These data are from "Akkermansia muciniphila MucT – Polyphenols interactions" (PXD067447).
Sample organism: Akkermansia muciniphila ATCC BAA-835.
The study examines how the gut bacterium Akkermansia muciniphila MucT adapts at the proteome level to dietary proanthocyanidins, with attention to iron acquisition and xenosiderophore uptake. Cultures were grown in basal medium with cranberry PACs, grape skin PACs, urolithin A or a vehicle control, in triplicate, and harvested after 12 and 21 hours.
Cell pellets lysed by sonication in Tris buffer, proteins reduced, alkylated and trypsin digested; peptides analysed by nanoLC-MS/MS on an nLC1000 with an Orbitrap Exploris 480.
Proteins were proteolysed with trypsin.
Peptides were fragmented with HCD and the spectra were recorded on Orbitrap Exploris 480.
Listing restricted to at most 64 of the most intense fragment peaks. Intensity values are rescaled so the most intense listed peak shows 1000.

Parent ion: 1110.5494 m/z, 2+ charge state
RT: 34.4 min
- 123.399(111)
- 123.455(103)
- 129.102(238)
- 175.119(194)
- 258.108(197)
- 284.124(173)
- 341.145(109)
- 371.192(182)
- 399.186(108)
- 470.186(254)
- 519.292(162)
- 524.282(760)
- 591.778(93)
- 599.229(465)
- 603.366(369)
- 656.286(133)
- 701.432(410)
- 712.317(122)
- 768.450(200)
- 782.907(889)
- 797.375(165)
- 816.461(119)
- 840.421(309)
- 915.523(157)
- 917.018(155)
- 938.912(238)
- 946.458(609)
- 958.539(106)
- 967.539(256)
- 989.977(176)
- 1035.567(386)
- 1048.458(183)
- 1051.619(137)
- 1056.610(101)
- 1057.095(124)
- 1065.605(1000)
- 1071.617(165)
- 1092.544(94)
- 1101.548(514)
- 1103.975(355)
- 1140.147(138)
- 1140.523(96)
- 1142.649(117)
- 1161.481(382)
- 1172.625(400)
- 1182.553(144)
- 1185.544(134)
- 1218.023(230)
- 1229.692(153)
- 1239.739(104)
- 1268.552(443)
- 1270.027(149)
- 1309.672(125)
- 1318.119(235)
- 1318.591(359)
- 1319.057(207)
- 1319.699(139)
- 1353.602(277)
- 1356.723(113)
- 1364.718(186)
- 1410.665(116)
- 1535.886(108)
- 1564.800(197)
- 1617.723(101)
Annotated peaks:
| m/z | ion |
|---|---|
| 175.119 | y1 |
| 603.366 | y5 |
| 1035.567 | y9 |
| 1172.625 | y10 |
| 1309.672 | y11 |
| 1564.800 | y14 |
| 782.907 | y14++ |
| 840.421 | y15++ |
| 946.458 | y17++ |
| 989.977 | y18++ |
| 656.286 | b7 |
| 1048.458 | b11 |
| 1185.544 | b12 |
| 1617.723 | b16 |
| 1101.548 | precursor-H2O++ |
Proposed peptides:
- AGLSPDDGPTHHGLFDIAMIR (confidence 0.90)
Modified residues: none
Chemical formula: C97H150N28O30S
Matched intensity: 31%
Cleavages seen: 9 of 20
Organism: Akkermansia muciniphila
Observed mass: 2219.084 Da